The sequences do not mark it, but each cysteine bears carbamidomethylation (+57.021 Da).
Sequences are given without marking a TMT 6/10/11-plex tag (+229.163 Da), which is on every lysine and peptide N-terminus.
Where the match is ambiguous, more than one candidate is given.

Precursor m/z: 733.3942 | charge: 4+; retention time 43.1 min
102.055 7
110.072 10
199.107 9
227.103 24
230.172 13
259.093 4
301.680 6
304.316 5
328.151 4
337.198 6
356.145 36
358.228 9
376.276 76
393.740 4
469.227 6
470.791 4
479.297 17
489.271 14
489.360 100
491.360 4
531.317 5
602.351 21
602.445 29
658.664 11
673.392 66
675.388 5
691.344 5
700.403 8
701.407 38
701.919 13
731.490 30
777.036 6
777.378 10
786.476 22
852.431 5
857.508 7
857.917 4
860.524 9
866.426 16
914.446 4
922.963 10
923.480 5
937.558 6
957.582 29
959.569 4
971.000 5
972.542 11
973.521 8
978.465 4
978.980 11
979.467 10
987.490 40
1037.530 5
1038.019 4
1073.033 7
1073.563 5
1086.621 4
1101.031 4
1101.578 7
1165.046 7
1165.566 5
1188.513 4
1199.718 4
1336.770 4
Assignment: QMIAIADENQNHHLEPEEILK, 99%
Elemental formula: C122[13C]8H210N32[15N]2O40S | Cleavages seen: 17 of 20 | Taxon: Rattus norvegicus | Residues the ladder does not order: N9-H12
Peaks accounted for: 102.055 imm E, 110.072 imm H, 199.107 internal-EP-CO, 227.103 internal-EP, 230.172 whole tag, 259.093 internal-EE, 356.145 internal-EPE, 358.228 b1, 376.276 y1, 469.227 internal-LEPE, 479.297 y6(2+), 489.271 b2, 489.360 y2, 602.351 b3, 602.445 y3, 658.664 b15(3+), 673.392 b4, 731.490 y4, 777.036 b18(3+), 786.476 b5, 852.431 b20(3+), 857.508 b6, 857.917 b13-NH3(2+), 860.524 y5, 866.426 b13(2+), 914.446 b14-NH3(2+), 922.963 b14(2+), 957.582 y6, 971.000 y14-H2O(2+), 972.542 b7, 978.465 b15-H2O(2+), 978.980 b15-NH3(2+), 987.490 b15(2+), 1037.530 y15(2+), 1073.033 y16(2+), 1086.621 y7, 1101.578 b8, 1165.046 b18(2+), 1199.718 y8, 1336.770 y9

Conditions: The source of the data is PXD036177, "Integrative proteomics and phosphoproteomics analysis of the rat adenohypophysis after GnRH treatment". Derived from Rattus norvegicus. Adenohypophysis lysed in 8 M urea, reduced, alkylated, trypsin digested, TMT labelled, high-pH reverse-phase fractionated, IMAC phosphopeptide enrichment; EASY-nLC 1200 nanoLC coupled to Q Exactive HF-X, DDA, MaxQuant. Sample conditions: material: adenohypophysis; multiplexed conditions: negative control and GnRH (gonadorelin) treated. Digestion of the proteins employed trypsin. Method used for fragmentation: HCD.